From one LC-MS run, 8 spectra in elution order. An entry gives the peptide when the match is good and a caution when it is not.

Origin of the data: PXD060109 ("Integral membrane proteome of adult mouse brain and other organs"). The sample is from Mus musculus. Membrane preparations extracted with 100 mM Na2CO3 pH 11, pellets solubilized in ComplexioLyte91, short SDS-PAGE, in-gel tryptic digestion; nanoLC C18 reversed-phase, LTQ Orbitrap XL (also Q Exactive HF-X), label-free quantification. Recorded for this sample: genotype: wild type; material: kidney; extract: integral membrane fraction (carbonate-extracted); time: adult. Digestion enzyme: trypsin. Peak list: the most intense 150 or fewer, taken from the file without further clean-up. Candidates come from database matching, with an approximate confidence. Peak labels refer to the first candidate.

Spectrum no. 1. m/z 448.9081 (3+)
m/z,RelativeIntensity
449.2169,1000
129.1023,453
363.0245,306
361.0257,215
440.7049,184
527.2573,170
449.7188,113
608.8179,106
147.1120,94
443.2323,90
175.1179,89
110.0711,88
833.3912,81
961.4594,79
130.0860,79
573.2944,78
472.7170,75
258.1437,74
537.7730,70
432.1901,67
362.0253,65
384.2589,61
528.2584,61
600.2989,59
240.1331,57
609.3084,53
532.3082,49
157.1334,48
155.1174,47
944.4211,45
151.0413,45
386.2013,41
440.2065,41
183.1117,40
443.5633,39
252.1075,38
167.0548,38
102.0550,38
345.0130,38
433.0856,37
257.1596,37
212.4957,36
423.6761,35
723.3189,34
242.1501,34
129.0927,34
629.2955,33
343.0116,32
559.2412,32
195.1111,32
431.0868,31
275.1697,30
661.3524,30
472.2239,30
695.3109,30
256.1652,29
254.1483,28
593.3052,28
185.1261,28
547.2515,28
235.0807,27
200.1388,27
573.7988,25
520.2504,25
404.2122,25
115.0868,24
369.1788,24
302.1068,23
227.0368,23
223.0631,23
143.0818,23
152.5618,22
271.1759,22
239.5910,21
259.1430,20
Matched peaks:
- y1-18, 129.1023
- b9-17(2+), 527.2573
- y10(2+), 608.8179
- y1, 147.1120
- parent-17(3+), 443.2323
- y6, 833.3912
- y7, 961.4594
- y1-17, 130.0860
- y9(2+), 573.2944
- y7-17(2+), 472.7170
- y2-17, 258.1437
- y8(2+), 537.7730
- b4, 384.2589
- y10-17(2+), 600.2989
- y4, 532.3082
- y7-17, 944.4211
- y3-18, 386.2013
- b2-17, 183.1117
- parent-17(3+) 13C, 443.5633
- imm E, 102.0550
- y2-18, 257.1596
- y2, 275.1697
- y5, 661.3524
- y7-18(2+), 472.2239
- internal-AAL, 256.1652
- b3-17, 254.1483
- b2, 200.1388
- y9(2+) 13C, 573.7988
- y3, 404.2122
- b3, 271.1759
Sequence: KAALQD(+57.02)EKEQK
Match probability: 70%
Alternative assignments: KAALQDE(+57.02)KEQK (5%)
The site of the modification is ambiguous.
Observed mass: 1343.702 Da

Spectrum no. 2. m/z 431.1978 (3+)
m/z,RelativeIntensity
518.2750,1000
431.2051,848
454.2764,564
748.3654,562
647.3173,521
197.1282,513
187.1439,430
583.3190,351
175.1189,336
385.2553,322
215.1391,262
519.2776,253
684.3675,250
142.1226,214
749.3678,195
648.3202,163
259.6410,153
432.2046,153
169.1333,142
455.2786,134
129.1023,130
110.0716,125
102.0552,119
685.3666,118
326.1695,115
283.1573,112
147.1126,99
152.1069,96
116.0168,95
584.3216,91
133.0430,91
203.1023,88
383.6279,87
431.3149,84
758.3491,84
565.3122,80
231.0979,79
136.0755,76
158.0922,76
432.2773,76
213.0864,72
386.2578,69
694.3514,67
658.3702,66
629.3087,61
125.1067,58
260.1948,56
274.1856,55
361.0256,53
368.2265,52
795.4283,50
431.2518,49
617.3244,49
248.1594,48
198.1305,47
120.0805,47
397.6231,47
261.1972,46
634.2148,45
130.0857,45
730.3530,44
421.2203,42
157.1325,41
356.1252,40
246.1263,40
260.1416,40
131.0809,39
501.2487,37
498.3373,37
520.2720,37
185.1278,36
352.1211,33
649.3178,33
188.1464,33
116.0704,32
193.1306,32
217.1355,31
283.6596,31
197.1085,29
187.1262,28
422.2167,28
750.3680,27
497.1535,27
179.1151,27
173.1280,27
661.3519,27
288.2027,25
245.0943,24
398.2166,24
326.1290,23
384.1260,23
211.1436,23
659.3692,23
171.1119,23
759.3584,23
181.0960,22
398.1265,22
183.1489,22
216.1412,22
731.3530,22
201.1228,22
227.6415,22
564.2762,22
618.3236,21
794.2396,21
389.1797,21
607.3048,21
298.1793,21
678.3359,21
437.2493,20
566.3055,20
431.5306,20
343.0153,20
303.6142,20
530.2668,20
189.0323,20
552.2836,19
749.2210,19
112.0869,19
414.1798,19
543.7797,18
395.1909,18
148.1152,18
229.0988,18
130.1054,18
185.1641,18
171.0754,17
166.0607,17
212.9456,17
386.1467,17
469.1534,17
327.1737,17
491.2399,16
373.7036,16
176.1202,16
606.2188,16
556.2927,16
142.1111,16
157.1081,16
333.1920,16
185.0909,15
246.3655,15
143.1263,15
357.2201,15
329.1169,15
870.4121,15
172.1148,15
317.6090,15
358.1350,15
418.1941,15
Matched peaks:
- y1, 175.1189
- y3, 385.2553
- imm H, 110.0716
- imm C(cam), 133.0430
- y1-17, 158.0922
- y3 13C, 386.2578
- y5, 658.3702
- y3-17, 368.2265
- y6, 795.4283
- b6(2+), 397.6231
- b5, 634.2148
- y4, 498.3373
- y3(2+), 193.1306
- b4, 497.1535
- y2, 288.2027
- y6(2+), 398.2166
- y5 13C, 659.3692
- b6(2+) 13C, 398.1265
- b6, 794.2396
- b1, 189.0323
- y9(2+), 552.2836
- imm R-17, 112.0869
- y1 13C, 176.1202
- a5, 606.2188
- y1-18, 157.1081
- b5(2+), 317.6090
Sequence: (+27.99)-C(+57.02)GNHHC(+57.02)IPLR
Match probability: 40%
Observed mass: 1290.572 Da

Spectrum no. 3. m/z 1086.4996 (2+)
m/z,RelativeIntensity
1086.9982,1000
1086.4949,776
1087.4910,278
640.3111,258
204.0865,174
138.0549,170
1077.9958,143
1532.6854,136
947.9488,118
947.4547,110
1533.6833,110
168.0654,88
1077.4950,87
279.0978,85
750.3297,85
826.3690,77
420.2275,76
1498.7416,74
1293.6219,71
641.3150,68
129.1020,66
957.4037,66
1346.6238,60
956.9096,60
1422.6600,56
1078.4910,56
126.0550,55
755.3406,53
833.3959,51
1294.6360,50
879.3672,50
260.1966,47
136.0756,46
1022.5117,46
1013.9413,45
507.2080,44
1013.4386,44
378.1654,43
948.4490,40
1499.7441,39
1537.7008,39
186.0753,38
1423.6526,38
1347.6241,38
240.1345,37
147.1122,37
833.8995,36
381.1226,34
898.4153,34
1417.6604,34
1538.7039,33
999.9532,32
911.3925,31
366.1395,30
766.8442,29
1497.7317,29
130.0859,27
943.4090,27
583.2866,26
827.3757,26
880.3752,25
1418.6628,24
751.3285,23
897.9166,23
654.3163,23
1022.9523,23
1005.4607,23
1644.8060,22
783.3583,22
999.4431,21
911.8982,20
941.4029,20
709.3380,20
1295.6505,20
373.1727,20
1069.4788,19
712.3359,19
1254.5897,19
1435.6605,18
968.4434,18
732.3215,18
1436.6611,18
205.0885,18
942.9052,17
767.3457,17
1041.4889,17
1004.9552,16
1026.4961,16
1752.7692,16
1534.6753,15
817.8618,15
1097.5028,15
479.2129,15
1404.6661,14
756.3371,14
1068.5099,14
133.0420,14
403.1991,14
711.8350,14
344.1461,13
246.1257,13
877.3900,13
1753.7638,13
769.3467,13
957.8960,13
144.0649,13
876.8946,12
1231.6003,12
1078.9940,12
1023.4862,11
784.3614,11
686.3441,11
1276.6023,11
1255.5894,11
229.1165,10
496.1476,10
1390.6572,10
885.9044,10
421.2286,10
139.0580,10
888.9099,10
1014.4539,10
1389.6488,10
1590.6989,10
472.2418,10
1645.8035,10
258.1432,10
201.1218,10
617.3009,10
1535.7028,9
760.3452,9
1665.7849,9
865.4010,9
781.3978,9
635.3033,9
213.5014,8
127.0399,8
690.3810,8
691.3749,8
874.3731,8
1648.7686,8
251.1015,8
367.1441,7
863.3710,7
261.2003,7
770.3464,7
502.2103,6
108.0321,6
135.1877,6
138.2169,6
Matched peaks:
- parent(2+) 13C, 1086.9982
- parent(2+), 1086.4949
- parent(2+) 13C2, 1087.4910
- y5, 640.3111
- parent-17(2+), 1077.9958
- b13, 1532.6854
- y16(2+) 13C, 947.9488
- y16(2+), 947.4547
- b13 13C, 1533.6833
- parent-18(2+), 1077.4950
- b2, 279.0978
- b6, 750.3297
- y7, 826.3690
- y3, 420.2275
- y11, 1293.6219
- y5 13C, 641.3150
- y1-18, 129.1020
- b16(2+) 13C, 957.4037
- b11, 1346.6238
- b16(2+), 956.9096
- y12, 1422.6600
- parent-17(2+) 13C, 1078.4910
- y6, 755.3406
- y14(2+), 833.3959
- y11 13C, 1294.6360
- b7, 879.3672
- y2, 260.1966
- imm Y, 136.0756
- b17(2+) 13C, 1013.9413
- b4, 507.2080
- b17(2+), 1013.4386
- b3, 378.1654
- y16(2+) 13C2, 948.4490
- y13, 1537.7008
- y12 13C, 1423.6526
- b11 13C, 1347.6241
- internal-EK-18, 240.1345
- y1, 147.1122
- y14(2+) 13C, 833.8995
- internal-GYC(+57.02), 381.1226
- y15(2+) 13C, 898.4153
- b12, 1417.6604
- y13 13C, 1538.7039
- b13(2+), 766.8442
- y1-17, 130.0859
- y4, 583.2866
- y7 13C, 827.3757
- b7 13C, 880.3752
- b12 13C, 1418.6628
- b6 13C, 751.3285
- y15(2+), 897.9166
- internal-PVRDAN(+0.98), 654.3163
- y17(2+) 13C, 1005.4607
- y8, 941.4029
- b12(2+), 709.3380
- y11 13C2, 1295.6505
- internal-EKD, 373.1727
- y12(2+) 13C, 712.3359
- b6-18, 732.3215
- b13(2+) 13C, 767.3457
- y17(2+), 1004.9552
- b15, 1752.7692
- b13 13C2, 1534.6753
- y9, 1097.5028
- a4, 479.2129
- y12-18, 1404.6661
- y6 13C, 756.3371
- imm C(cam), 133.0420
- y3-17, 403.1991
- y12(2+), 711.8350
- internal-DVE, 344.1461
- b15(2+) 13C, 877.3900
- b15 13C, 1753.7638
- y13(2+), 769.3467
- b15(2+), 876.8946
- b10, 1231.6003
- parent-17(2+) 13C2, 1078.9940
- y11-17, 1276.6023
- internal-VE, 229.1165
- internal-N(+0.98)GYC(+57.02), 496.1476
- y3 13C, 421.2286
- y15-18(2+), 888.9099
- internal-DVEK, 472.2418
- internal-EK, 258.1432
- internal-VE-28, 201.1218
- b5-18, 617.3009
- y13-18(2+), 760.3452
- y14, 1665.7849
- b5, 635.3033
- y14-17, 1648.7686
- a2, 251.1015
- y2 13C, 261.2003
- internal-EKDE, 502.2103
Sequence: YDVEKDEPVRDAN(+0.98)GYC(+57.02)IK
Match probability: 99%
Modifications: deamidation on N13 and carbamidomethylation on C16
Calculated monoisotopic mass: 2170.9841 Da
Precursor error: +0.3 ppm
Source protein: Long-chain fatty acid transport protein 2 (Slc27a2, O35488)
Observed mass: 2170.985 Da

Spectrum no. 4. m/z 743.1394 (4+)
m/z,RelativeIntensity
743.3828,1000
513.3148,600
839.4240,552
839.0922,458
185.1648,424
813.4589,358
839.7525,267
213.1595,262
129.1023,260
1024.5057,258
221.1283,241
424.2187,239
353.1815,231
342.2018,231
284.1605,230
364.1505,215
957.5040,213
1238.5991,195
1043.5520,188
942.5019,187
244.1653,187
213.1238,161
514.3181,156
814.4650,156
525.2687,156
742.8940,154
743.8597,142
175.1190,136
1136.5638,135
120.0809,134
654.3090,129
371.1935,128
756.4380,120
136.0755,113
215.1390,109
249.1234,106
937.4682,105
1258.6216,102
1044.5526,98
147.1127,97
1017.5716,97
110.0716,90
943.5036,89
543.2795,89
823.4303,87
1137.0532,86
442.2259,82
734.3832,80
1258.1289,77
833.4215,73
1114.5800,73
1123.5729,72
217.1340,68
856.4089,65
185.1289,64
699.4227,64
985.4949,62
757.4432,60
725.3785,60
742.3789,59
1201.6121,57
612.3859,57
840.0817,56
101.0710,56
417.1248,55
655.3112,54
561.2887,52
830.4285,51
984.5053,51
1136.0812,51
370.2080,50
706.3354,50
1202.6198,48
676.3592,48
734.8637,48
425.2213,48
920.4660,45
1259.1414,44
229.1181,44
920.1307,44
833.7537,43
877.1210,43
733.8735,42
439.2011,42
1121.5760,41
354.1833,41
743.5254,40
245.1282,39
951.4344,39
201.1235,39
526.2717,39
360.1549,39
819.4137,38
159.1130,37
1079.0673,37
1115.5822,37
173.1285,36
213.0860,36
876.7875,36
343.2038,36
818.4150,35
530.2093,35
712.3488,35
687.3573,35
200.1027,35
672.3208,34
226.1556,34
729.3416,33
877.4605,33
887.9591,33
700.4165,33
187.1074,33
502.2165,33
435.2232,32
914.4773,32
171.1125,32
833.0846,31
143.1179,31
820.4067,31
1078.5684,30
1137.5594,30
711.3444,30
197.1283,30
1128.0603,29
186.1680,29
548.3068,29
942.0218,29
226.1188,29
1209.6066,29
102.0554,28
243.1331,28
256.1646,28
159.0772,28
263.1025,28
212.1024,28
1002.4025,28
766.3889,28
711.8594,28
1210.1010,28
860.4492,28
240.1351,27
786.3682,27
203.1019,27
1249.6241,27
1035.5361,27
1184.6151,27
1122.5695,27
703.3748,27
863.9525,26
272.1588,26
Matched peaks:
- y22(3+) 13C, 839.4240
- y22(3+), 839.0922
- a2, 185.1648
- y22(3+) 13C2, 839.7525
- b2, 213.1595
- y1-18, 129.1023
- b3, 342.2018
- y2, 244.1653
- imm F, 120.0809
- imm Y, 136.0755
- y22(2+) 13C, 1258.6216
- y1, 147.1127
- imm H, 110.0716
- y4-18, 442.2259
- y22(2+), 1258.1289
- b19(2+), 1114.5800
- y8, 856.4089
- b9-17, 985.4949
- y22(3+) 13C3, 840.0817
- imm Q, 101.0710
- y10(2+), 561.2887
- y9, 984.5053
- y20(2+), 1136.0812
- y23(3+) 13C, 877.1210
- y10, 1121.5760
- internal-PFN(+0.98), 360.1549
- y19(2+) 13C, 1079.0673
- y23(3+), 876.7875
- b3 13C, 343.2038
- y2-18, 226.1556
- y23(3+) 13C2, 877.4605
- y3(2+), 187.1074
- y19(2+), 1078.5684
- a2 13C, 186.1680
- y21(2+), 1209.6066
- imm E, 102.0554
- y21(2+) 13C, 1210.1010
- y22-17(2+), 1249.6241
- y10 13C, 1122.5695
Sequence: IVEIPFN(+0.98)STNKYQLSIHKNPNASEPK
Match probability: 60%
Alternative assignments: IVEIPFNSTN(+0.98)KYQLSIHKNPNASEPK (25%); IVEIPFNSTNKYQ(+0.98)LSIHKNPNASEPK (10%)
The site of the modification is ambiguous.
Source protein: Sodium/potassium-transporting ATPase subunit alpha-1 (Atp1a1, Q8VDN2)
Observed mass: 2968.528 Da

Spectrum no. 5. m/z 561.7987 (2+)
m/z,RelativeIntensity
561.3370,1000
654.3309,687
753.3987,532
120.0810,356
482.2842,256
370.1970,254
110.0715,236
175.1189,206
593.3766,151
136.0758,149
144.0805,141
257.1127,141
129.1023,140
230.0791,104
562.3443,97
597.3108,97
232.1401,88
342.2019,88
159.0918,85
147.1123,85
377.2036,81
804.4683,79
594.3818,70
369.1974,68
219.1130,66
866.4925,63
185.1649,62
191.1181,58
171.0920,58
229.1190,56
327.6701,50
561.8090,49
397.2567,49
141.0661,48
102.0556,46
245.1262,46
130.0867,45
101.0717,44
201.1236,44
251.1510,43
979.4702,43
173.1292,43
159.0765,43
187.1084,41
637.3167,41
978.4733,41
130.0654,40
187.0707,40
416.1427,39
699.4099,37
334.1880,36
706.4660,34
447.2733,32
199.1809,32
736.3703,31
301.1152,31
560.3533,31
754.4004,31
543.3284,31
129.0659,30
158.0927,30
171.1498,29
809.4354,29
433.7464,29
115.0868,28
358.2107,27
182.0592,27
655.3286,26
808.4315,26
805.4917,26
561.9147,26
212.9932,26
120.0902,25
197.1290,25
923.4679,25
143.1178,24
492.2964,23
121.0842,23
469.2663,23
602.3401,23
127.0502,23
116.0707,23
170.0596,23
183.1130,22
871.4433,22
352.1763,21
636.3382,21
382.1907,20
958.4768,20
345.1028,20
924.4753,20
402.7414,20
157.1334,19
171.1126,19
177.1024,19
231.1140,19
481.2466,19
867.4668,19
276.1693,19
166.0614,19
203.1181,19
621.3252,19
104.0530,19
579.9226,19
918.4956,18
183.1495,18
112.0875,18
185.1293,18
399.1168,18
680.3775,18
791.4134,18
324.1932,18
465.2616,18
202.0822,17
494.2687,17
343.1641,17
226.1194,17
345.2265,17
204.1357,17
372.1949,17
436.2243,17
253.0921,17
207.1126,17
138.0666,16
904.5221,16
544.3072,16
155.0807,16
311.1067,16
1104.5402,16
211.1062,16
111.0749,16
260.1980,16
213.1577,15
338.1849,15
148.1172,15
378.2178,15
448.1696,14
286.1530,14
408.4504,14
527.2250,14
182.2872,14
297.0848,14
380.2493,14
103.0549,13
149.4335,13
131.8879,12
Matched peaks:
- y6, 654.3309
- y7, 753.3987
- y4, 482.2842
- b3, 370.1970
- imm H, 110.0715
- y1, 175.1189
- b2, 257.1127
- y5, 597.3108
- y2, 232.1401
- a3, 342.2019
- y7(2+), 377.2036
- y3, 369.1974
- y8, 866.4925
- internal-LV-28, 185.1649
- a2, 229.1190
- y6(2+), 327.6701
- internal-LH, 251.1510
- y7-17, 736.3703
- y7 13C, 754.4004
- y1-17, 158.0927
- y8(2+), 433.7464
- y6 13C, 655.3286
- b4, 469.2663
- y3-17, 352.1763
- imm R-17, 112.0875
- y4-17, 465.2616
- imm H 13C, 111.0749
- internal-LV, 213.1577
Sequence: (+27.99)-DLLVGDLHGR
Match probability: 90%
Modifications: formylation on the N-terminus
Calculated monoisotopic mass: 1121.5829 Da
Precursor error: -0.1 ppm
Source protein: Low-density lipoprotein receptor-related protein 2 (Lrp2, A2ARV4)
Observed mass: 1121.583 Da

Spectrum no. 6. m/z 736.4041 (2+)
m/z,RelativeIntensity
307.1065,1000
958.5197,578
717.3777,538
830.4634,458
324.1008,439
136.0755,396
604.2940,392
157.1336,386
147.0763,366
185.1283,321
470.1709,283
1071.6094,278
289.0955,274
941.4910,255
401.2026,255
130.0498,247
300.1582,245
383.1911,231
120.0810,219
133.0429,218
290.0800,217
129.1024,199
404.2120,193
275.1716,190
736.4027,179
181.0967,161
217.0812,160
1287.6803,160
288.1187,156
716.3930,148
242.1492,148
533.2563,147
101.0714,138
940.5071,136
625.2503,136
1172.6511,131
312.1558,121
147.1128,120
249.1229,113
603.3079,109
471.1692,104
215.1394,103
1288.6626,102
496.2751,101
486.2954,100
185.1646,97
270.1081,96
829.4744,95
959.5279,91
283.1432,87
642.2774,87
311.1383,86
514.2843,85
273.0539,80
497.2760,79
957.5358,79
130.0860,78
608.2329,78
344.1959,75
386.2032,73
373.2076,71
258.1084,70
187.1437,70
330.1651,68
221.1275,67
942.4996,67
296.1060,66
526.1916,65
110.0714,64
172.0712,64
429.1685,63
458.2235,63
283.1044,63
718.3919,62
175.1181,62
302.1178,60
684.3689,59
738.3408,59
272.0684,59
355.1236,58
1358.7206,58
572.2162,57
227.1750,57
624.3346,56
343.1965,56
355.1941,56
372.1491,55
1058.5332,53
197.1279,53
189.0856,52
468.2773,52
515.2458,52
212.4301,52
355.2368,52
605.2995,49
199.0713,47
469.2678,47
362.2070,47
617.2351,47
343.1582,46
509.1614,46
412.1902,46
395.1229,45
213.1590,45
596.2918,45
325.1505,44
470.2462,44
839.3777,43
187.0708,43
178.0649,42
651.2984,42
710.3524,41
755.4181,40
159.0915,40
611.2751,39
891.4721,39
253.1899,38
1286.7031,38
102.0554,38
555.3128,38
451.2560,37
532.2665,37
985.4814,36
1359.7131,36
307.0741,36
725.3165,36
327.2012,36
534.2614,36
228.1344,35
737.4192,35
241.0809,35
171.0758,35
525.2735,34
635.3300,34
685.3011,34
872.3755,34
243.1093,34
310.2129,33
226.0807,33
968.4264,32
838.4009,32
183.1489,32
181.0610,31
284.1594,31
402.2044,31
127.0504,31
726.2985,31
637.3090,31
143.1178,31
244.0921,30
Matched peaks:
- y9, 958.5197
- y7, 717.3777
- y8, 830.4634
- y6, 604.2940
- a2, 157.1336
- b2, 185.1283
- y10, 1071.6094
- y9-17, 941.4910
- b4, 401.2026
- b3, 300.1582
- b4-18, 383.1911
- y1-18, 129.1024
- y4, 404.2120
- y3, 275.1716
- parent(2+), 736.4027
- y12, 1287.6803
- internal-ADT, 288.1187
- y5, 533.2563
- imm Q, 101.0714
- y9-18, 940.5071
- y11, 1172.6511
- internal-DTL-18, 312.1558
- y1, 147.1128
- b5-18, 496.2751
- a5, 486.2954
- internal-ADT-18, 270.1081
- y9 13C, 959.5279
- b5, 514.2843
- y1-17, 130.0860
- y4-18, 386.2032
- a4, 373.2076
- internal-EGA, 258.1084
- internal-DTL, 330.1651
- y9-17 13C, 942.4996
- internal-DTLQ, 458.2235
- y13, 1358.7206
- b6-18, 624.3346
- internal-TLQ, 343.1965
- y5-18, 515.2458
- internal-LQI, 355.2368
- y6 13C, 605.2995
- imm E, 102.0554
- y13 13C, 1359.7131
- y5 13C, 534.2614
- b4 13C, 402.2044
Sequence: LADTLQILAQ(+0.98)EGAK
Match probability: 99%
Modifications: deamidation on Q10
Calculated monoisotopic mass: 1470.7930 Da
Precursor error: +0.5 ppm
Source protein: Glutathione hydrolase 1 proenzyme (Ggt1, Q60928)
Observed mass: 1470.794 Da

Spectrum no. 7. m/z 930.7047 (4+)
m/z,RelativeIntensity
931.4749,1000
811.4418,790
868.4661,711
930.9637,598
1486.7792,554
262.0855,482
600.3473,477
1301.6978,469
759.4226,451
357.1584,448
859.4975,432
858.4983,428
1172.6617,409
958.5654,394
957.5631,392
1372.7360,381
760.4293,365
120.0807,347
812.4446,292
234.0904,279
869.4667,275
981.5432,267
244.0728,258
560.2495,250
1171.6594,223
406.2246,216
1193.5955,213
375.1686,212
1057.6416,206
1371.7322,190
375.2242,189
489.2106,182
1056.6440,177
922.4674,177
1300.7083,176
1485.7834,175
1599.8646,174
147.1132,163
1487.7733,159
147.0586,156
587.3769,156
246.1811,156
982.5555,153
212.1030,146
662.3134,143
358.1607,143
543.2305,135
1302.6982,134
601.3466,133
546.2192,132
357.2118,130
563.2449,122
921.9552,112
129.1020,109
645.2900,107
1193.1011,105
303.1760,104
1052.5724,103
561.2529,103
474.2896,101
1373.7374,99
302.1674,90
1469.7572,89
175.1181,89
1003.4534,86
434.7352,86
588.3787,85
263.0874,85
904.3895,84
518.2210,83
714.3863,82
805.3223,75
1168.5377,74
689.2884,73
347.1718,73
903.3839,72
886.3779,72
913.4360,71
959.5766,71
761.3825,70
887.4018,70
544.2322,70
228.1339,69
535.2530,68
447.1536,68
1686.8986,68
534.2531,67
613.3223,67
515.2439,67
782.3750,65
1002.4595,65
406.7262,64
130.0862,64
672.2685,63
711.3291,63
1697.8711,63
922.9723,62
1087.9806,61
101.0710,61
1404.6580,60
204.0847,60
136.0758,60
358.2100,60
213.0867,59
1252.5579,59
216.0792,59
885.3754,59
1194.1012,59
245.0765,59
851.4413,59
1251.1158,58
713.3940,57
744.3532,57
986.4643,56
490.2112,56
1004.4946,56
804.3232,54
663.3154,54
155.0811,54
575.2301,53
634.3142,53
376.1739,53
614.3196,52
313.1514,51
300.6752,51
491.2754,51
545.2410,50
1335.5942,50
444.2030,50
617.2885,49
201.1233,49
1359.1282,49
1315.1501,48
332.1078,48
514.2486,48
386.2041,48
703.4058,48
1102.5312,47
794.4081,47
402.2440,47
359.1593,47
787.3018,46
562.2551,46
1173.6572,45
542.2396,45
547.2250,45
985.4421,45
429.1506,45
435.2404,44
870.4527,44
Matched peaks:
- y7, 811.4418
- y8, 868.4661
- y5, 600.3473
- imm F, 120.0807
- y7 13C, 812.4446
- y8 13C, 869.4667
- y9, 981.5432
- y7(2+), 406.2246
- y22(2+) 13C, 1193.5955
- b6, 662.3134
- y5 13C, 601.3466
- b5-17, 546.2192
- b5, 563.2449
- b6-17, 645.2900
- y22(2+), 1193.1011
- y2, 303.1760
- y10, 1052.5724
- y1, 175.1181
- y8(2+), 434.7352
- y6, 714.3863
- b7, 761.3825
- a5, 535.2530
- b4-17, 447.1536
- y7(2+) 13C, 406.7262
- a1, 101.0710
- imm Y, 136.0758
- b24-17(2+), 1252.5579
- y22(2+) 13C2, 1194.1012
- y8-17, 851.4413
- b7-17, 744.3532
- b10, 1004.4946
- b6 13C, 663.3154
- a6, 634.3142
- internal-NPT, 313.1514
- y5(2+), 300.6752
- y9(2+), 491.2754
- b13, 1335.5942
- y24(2+), 1315.1501
- internal-SED, 332.1078
- y7-17, 794.4081
- y3, 402.2440
- b5-17 13C, 547.2250
- y8(2+) 13C, 435.2404
Sequence: QDYGVVVSGVSEDPDLANRN(+0.98)GPYSFALGPNPTVQR
Match probability: 75%
Alternative assignments: QDYGVVVSGVSEDPDLAN(+0.98)RNGPYSFALGPNPTVQR (15%)
Source protein: Cadherin-16 (Cdh16, O88338)
Observed mass: 3718.790 Da

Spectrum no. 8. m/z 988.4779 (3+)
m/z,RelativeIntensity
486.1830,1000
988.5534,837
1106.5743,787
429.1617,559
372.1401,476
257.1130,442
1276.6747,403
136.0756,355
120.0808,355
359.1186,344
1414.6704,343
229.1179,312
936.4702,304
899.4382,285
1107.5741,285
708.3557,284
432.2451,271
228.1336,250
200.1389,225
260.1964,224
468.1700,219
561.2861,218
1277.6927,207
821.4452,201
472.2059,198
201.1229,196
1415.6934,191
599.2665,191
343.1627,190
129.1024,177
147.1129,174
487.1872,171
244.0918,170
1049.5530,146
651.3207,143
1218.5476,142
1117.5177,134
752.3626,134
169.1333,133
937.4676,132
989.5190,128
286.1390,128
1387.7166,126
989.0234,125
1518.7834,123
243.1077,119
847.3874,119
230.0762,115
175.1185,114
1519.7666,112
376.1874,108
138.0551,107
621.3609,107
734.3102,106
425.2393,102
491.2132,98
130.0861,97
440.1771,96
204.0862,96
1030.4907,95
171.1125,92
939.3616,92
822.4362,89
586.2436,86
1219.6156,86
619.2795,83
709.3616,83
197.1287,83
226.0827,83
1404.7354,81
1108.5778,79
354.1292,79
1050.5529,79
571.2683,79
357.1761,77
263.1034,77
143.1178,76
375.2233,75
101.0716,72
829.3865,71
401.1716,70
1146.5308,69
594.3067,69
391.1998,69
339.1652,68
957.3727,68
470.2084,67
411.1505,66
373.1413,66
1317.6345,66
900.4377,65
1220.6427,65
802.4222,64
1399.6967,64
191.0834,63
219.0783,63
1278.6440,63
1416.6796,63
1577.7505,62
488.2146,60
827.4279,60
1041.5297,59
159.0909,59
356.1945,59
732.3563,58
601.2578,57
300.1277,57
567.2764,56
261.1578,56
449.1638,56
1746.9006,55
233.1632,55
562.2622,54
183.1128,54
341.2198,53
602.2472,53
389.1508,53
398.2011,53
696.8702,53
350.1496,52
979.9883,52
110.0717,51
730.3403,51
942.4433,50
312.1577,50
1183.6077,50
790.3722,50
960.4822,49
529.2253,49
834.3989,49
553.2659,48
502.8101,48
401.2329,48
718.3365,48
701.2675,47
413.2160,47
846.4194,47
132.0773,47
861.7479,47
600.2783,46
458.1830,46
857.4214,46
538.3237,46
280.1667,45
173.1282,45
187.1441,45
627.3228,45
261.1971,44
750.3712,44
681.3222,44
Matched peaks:
- b5, 486.1830
- y10, 1106.5743
- b4, 429.1617
- b3, 372.1401
- b2, 257.1130
- y12, 1276.6747
- imm F, 120.0808
- internal-DQD, 359.1186
- a2, 229.1179
- y8, 936.4702
- y10 13C, 1107.5741
- y6, 708.3557
- y4, 432.2451
- internal-IN, 228.1336
- internal-IN-28, 200.1389
- y2, 260.1964
- b5-18, 468.1700
- y5, 561.2861
- y7, 821.4452
- internal-IDQD, 472.2059
- b6, 599.2665
- internal-DIN, 343.1627
- y1-18, 129.1024
- y1, 147.1129
- b5 13C, 487.1872
- internal-DQ, 244.0918
- y9, 1049.5530
- y8 13C, 937.4676
- internal-IDG, 286.1390
- y13-17, 1387.7166
- y14, 1518.7834
- internal-NQ, 243.1077
- internal-DGG, 230.0762
- internal-DIF, 376.1874
- internal-DIFD, 491.2132
- y1-17, 130.0861
- internal-GI, 171.1125
- b9-18, 939.3616
- y6 13C, 709.3616
- y13, 1404.7354
- y10 13C2, 1108.5778
- b3-18, 354.1292
- y9 13C, 1050.5529
- a6, 571.2683
- internal-IDQ, 357.1761
- internal-FD, 263.1034
- internal-GI-28, 143.1178
- y3, 375.2233
- imm Q, 101.0716
- b9, 957.3727
- b4-18, 411.1505
- b3 13C, 373.1413
- internal-INQ, 356.1945
- internal-NQG, 300.1277
- internal-IF, 261.1578
- internal-FEGD, 449.1638
- y16, 1746.9006
- internal-IF-28, 233.1632
- internal-GLGL, 341.2198
- internal-INQG, 413.2160
- y2 13C, 261.1971
Sequence: (+27.99)-DIDGGIDQDIFDINQGLGLDLFEGDIK
Match probability: 90%
Modifications: formylation on the N-terminus
Calculated monoisotopic mass: 2962.4084 Da
Precursor error: +1.2 ppm
Source protein: Meprin A subunit beta (Mep1b, Q61847)
Observed mass: 2962.412 Da